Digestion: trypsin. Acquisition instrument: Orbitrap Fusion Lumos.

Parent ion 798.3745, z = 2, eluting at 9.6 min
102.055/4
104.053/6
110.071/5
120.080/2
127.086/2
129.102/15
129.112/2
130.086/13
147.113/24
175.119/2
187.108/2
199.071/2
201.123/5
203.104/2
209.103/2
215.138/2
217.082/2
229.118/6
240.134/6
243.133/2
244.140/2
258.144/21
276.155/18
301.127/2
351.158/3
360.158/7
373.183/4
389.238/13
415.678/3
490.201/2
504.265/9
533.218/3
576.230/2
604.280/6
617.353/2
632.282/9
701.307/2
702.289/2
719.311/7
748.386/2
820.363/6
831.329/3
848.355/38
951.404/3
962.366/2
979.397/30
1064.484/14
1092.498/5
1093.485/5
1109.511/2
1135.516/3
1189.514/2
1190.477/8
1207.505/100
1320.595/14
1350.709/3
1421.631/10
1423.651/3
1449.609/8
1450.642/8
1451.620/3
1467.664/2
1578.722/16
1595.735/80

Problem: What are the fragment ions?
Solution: b10 at 1207.505, precursor at 1595.735, b7 at 848.355, b8 at 979.397, y1 at 147.113, y2-18 at 258.144, y2 at 276.155, y1-18 at 129.102, b11 at 1320.595, y1-17 at 130.086, y3 at 389.238, y12-18 at 1421.631, b5 at 632.282, y4 at 504.265, b10-17 at 1190.477, b6 at 719.311, b6^2 at 360.158, Imm-M at 104.053, a7 at 820.363, internal LD at 229.118, internal LD-28 at 201.123, b3 at 373.183, Imm-E at 102.055, b7-18^2 at 415.678, a8 at 951.404, b4 at 533.218, b7-17 at 831.329, b6-18^2 at 351.158, internal LE-28 at 215.138, internal SE at 217.082, b8^2 at 490.201, internal SE-18 at 199.071, y5 at 617.353, internal VS at 187.108, y6 at 748.386, internal LE at 243.133, b8-17 at 962.366, b6-17 at 702.289, b6-18 at 701.307, a1 at 129.112, b2 at 244.140

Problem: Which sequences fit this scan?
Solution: RSEC[+57.0215]VSEMLDLEK (confidence 99%)